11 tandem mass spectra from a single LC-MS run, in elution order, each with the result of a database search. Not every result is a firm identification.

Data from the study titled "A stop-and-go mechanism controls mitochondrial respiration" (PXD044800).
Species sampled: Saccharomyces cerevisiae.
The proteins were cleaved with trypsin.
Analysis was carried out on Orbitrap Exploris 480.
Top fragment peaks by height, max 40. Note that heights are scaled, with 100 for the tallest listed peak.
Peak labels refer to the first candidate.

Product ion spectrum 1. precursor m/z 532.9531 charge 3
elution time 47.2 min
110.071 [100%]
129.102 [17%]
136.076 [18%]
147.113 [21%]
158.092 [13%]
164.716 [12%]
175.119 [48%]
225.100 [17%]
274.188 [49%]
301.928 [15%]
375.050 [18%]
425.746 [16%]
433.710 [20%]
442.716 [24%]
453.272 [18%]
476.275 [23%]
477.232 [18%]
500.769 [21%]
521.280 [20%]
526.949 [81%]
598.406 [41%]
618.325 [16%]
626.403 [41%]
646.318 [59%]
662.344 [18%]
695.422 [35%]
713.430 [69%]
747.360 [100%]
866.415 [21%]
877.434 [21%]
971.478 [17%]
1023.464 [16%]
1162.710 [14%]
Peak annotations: 110.071 -> imm H | 158.092 -> y1-NH3 | 175.119 -> y1 | 225.100 -> int. SH | 274.188 -> y2 | 425.746 -> b8(2+) | 433.710 -> y7-H2O(2+) | 442.716 -> y7(2+) | 476.275 -> b9(2+) | 477.232 -> y8-H2O(2+) | 526.949 -> precursor-H2O(3+) | 598.406 -> a6 | 626.403 -> b6 | 646.318 -> y5 | 662.344 -> b12(2+) | 695.422 -> b7-H2O | 713.430 -> b7 | 747.360 -> y6 | 866.415 -> y7-H2O
Leading candidate: RTLVGVSHTNEEVR (very likely)
Matched intensity: 76%; Residues the ladder does not order: R1-V6, N10-E12

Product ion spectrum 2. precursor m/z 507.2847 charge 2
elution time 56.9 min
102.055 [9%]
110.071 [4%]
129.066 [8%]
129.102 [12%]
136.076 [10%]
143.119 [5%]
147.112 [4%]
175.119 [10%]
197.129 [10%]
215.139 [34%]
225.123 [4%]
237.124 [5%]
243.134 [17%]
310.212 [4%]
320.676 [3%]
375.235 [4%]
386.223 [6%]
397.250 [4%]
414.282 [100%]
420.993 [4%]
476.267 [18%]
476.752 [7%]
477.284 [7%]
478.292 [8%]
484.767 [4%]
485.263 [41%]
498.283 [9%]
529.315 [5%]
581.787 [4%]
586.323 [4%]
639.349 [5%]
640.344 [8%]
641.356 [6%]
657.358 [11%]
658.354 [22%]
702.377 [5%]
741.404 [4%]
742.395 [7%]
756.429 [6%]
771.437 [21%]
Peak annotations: 102.055 -> a1 | 129.102 -> y1-H2O | 147.112 -> y1 | 215.139 -> a2 | 225.123 -> b2-H2O | 243.134 -> b2 | 320.676 -> y5-H2O(2+) | 386.223 -> y6(2+) | 397.250 -> y3-NH3 | 414.282 -> y3 | 485.263 -> b4 | 498.283 -> precursor-H2O(2+) | 529.315 -> y4 | 640.344 -> y5-H2O | 658.354 -> y5 | 771.437 -> y6
Leading candidate: ELIEDPR[+14.0157]K (very likely)
Matched intensity: 66%; Residues the ladder does not order: E1-L2, P6-R7

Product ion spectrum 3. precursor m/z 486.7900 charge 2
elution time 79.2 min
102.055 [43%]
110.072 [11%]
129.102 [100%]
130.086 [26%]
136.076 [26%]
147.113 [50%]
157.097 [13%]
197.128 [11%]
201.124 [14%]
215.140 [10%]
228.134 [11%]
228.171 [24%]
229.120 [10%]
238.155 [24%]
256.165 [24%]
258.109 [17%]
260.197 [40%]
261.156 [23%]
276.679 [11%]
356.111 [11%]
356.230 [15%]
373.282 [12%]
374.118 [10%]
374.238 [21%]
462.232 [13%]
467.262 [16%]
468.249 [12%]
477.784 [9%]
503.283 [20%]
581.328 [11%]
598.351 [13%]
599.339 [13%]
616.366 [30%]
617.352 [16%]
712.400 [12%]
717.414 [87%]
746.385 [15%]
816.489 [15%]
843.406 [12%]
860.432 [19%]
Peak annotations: 102.055 -> imm E | 129.102 -> a1 | 130.086 -> y1-NH3 | 147.113 -> y1 | 157.097 -> b1 | 197.128 -> int. TL-H2O | 201.124 -> int. VT | 215.140 -> int. TL | 228.134 -> int. LGG | 228.171 -> a2 | 238.155 -> b2-H2O | 256.165 -> b2 | 261.156 -> y3 | 356.230 -> y4-H2O | 374.238 -> y4 | 477.784 -> precursor-H2O(2+) | 503.283 -> y5 | 581.328 -> b5-H2O | 598.351 -> y6-H2O | 599.339 -> b5 | 616.366 -> y6 | 717.414 -> y7 | 816.489 -> y8
Leading candidate: [+27.9949]-KVTLELGGK (very likely)
Matched intensity: 70%; Residues the ladder does not order: none

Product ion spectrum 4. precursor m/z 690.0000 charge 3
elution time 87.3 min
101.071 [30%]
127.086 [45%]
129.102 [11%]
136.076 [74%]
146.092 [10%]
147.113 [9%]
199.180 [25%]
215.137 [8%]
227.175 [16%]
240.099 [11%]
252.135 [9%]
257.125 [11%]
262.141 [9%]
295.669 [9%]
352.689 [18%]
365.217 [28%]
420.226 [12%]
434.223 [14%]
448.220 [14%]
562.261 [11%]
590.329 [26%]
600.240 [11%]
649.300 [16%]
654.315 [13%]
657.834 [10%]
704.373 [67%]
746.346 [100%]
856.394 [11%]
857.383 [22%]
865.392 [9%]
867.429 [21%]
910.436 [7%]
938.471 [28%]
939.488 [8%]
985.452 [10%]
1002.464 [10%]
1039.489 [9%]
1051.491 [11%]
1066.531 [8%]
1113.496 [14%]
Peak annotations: 101.071 -> imm Q | 127.086 -> a1 | 129.102 -> y1-H2O | 136.076 -> imm Y | 147.113 -> y1 | 252.135 -> b2 | 257.125 -> int. QQ | 262.141 -> y2 | 365.217 -> b3 | 448.220 -> y3 | 562.261 -> y4 | 590.329 -> b5 | 600.240 -> int. PSNWD | 649.300 -> y5 | 704.373 -> b6 | 746.346 -> y6 | 856.394 -> y7-H2O | 857.383 -> y7-NH3 | 867.429 -> b7 | 938.471 -> b8 | 1002.464 -> y8 | 1066.531 -> b9 | 1113.496 -> y9-NH3
Leading candidate: [+57.0215]-PPLPQNYAQQQPSNWDK (likely)

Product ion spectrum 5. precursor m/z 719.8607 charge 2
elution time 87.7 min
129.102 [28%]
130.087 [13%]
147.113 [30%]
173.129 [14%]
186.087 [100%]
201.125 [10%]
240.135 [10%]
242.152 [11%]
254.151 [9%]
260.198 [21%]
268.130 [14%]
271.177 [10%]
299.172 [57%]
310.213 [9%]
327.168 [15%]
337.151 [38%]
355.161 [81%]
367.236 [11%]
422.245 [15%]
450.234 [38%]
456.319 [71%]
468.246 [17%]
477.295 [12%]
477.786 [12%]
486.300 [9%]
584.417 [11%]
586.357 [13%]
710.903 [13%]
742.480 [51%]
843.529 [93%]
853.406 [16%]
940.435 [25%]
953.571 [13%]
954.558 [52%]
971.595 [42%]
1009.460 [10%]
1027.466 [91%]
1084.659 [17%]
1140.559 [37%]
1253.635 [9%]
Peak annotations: 129.102 -> y1-H2O | 130.087 -> y1-NH3 | 147.113 -> y1 | 186.087 -> b2 | 271.177 -> a3 | 299.172 -> b3 | 853.406 -> y7 | 940.435 -> y8 | 1009.460 -> y9-H2O | 1027.466 -> y9 | 1140.559 -> y10 | 1253.635 -> y11
Leading candidate: ANLLSSSNFE[+57.0215]ATK (likely)

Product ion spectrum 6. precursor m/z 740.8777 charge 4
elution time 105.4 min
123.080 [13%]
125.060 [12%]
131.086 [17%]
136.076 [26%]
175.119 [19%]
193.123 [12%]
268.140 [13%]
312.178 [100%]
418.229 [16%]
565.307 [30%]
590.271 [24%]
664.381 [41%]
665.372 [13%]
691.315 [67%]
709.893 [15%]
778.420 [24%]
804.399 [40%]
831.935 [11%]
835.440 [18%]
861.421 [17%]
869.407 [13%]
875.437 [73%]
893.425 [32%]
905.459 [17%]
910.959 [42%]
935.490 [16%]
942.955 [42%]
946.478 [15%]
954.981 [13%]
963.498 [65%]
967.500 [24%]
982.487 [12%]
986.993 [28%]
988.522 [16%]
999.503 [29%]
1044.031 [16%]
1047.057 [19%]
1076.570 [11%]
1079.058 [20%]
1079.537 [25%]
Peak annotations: 136.076 -> imm Y | 175.119 -> y1 | 268.140 -> b2-H2O | 312.178 -> y2 | 418.229 -> b8-H2O(2+) | 565.307 -> b5-H2O | 590.271 -> y4 | 664.381 -> b6-H2O | 691.315 -> y5 | 778.420 -> b7-H2O | 804.399 -> y6 | 835.440 -> b8-H2O | 875.437 -> y7 | 963.498 -> b9-H2O | 988.522 -> y8
Leading candidate: ERPVTVNGQIVSR[+14.0157]PMMYLALTYDHR (long shot)

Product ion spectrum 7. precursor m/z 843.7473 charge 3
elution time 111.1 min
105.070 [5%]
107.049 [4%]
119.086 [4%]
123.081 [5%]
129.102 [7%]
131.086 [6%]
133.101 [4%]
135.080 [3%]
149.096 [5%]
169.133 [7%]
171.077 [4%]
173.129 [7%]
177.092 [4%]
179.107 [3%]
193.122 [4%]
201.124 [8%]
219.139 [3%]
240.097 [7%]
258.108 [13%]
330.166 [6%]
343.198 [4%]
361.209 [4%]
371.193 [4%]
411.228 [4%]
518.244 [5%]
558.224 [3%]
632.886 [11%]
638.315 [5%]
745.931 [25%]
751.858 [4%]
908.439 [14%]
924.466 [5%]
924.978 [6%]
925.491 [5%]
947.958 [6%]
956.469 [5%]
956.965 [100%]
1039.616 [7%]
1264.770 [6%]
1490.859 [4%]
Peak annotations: 129.102 -> y1-H2O | 171.077 -> b2-H2O | 173.129 -> int. SI-CO | 201.124 -> int. SI | 258.108 -> b3-H2O | 330.166 -> int. SIE | 371.193 -> b4-H2O | 411.228 -> y3 | 518.244 -> b5 | 558.224 -> int. PPM[+31.9898]AE | 908.439 -> y16(2+) | 925.491 -> y8 | 947.958 -> y17-H2O(2+) | 956.965 -> y17(2+)
Leading candidate: STSIEVPPM[+31.9898]AESLTEGSLKEYTK (long shot)

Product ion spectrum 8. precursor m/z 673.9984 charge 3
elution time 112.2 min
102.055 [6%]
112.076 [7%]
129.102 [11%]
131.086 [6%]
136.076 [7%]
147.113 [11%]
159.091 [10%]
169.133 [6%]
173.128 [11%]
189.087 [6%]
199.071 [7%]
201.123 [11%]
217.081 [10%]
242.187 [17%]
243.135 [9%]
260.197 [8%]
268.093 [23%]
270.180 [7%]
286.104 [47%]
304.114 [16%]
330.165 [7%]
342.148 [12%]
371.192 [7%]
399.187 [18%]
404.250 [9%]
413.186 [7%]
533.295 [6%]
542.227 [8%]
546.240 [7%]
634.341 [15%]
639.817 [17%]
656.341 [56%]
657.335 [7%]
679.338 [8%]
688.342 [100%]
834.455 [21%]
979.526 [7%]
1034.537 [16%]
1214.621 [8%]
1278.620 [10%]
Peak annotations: 102.055 -> imm E | 129.102 -> y1-H2O | 147.113 -> y1 | 173.128 -> int. SI-CO | 189.087 -> a2 | 199.071 -> b2-H2O | 201.123 -> int. SI | 217.081 -> b2 | 242.187 -> y2-H2O | 243.135 -> int. IE | 260.197 -> y2 | 286.104 -> b3-H2O | 304.114 -> b3 | 330.165 -> int. SIE | 342.148 -> int. PPM[+15.9949] | 399.187 -> b4-H2O | 404.250 -> y4 | 413.186 -> int. PPM[+15.9949]A | 533.295 -> y5 | 542.227 -> int. PPM[+15.9949]AE | 546.240 -> b5 | 634.341 -> y6 | 639.817 -> y12(2+) | 656.341 -> y13-CH4SO(2+) | 679.338 -> y13-H2O(2+) | 688.342 -> y13(2+) | 834.455 -> y8 | 1034.537 -> y10 | 1214.621 -> y12-CH4SO | 1278.620 -> y12
Leading candidate: [+27.9949]-STSIEVPPM[+15.9949]AESLTEGSLK (very likely)
Matched intensity: 85%; Residues the ladder does not order: S1-T2, I4-E5, P8-M9, A10-E11, S12-L13, G16-S17

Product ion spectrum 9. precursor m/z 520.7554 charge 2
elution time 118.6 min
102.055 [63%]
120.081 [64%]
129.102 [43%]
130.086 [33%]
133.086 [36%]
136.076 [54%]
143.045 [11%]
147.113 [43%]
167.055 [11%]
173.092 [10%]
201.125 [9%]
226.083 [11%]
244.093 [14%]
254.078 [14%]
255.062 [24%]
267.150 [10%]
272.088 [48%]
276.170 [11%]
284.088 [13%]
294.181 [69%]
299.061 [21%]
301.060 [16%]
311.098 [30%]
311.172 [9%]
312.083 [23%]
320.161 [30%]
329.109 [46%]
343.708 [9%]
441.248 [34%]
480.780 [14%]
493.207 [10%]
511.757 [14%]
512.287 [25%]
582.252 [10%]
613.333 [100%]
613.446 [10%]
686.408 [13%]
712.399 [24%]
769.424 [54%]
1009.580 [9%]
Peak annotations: 102.055 -> imm E | 120.081 -> imm F | 129.102 -> y1-H2O | 130.086 -> y1-NH3 | 143.045 -> b1 | 147.113 -> y1 | 173.092 -> int. TA | 201.125 -> int. VT | 244.093 -> a2 | 254.078 -> b2-H2O | 255.062 -> b2-NH3 | 272.088 -> b2 | 276.170 -> y2-H2O | 294.181 -> y2 | 311.098 -> b3-H2O | 312.083 -> b3-NH3 | 320.161 -> int. TAF | 329.109 -> b3 | 441.248 -> y3 | 512.287 -> y4 | 582.252 -> b6-H2O | 613.333 -> y5 | 712.399 -> y6 | 769.424 -> y7
Leading candidate: [+27.9949]-NEGVTAFFK (likely)

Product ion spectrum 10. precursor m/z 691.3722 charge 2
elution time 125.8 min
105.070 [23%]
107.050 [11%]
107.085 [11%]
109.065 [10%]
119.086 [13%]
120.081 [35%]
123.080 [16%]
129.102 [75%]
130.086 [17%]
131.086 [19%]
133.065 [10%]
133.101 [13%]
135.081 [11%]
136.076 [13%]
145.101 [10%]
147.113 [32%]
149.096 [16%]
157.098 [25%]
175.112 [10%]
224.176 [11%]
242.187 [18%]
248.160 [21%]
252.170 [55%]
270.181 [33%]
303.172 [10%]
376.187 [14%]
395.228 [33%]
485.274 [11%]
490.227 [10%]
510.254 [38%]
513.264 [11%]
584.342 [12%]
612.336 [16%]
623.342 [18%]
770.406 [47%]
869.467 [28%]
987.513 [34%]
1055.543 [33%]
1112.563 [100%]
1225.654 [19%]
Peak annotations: 120.081 -> imm F | 129.102 -> a1 | 130.086 -> y1-NH3 | 147.113 -> y1 | 157.098 -> b1 | 242.187 -> a2 | 248.160 -> y2 | 252.170 -> b2-H2O | 270.181 -> b2 | 376.187 -> int. EVF | 395.228 -> y3 | 485.274 -> a5 | 510.254 -> y4 | 513.264 -> b5 | 584.342 -> a6 | 612.336 -> b6 | 623.342 -> y5 | 770.406 -> y6 | 869.467 -> y7 | 987.513 -> b9 | 1055.543 -> y9 | 1112.563 -> y10 | 1225.654 -> y11
Leading candidate: [+27.9949]-KLGGEVFIDFTK (very likely)
Matched intensity: 77%; Residues the ladder does not order: G4-E5

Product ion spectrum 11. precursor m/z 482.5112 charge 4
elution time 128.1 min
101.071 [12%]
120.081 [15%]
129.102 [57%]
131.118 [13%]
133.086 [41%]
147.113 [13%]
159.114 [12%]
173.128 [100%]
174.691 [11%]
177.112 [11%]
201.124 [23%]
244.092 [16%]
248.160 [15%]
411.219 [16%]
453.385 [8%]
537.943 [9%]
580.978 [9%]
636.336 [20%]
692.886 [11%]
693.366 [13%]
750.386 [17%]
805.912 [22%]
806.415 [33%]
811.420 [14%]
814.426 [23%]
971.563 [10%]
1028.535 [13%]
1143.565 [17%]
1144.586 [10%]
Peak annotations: 101.071 -> imm Q | 120.081 -> imm F | 129.102 -> y1-H2O | 147.113 -> y1 | 159.114 -> a2 | 248.160 -> y2 | 411.219 -> y3 | 580.978 -> y14(3+) | 636.336 -> y10(2+) | 692.886 -> y11(2+) | 750.386 -> y12(2+) | 805.912 -> y13-NH3(2+) | 806.415 -> y13-NH3(2+) iso1 | 814.426 -> y13(2+) | 1028.535 -> y8 | 1143.565 -> y9
Leading candidate: VSLQDIKDFADK[+57.0215]VYTK (toss-up) or VSLQDIKDFAD[+57.0215]KVYTK (long shot)
The peaks do not settle the modification site.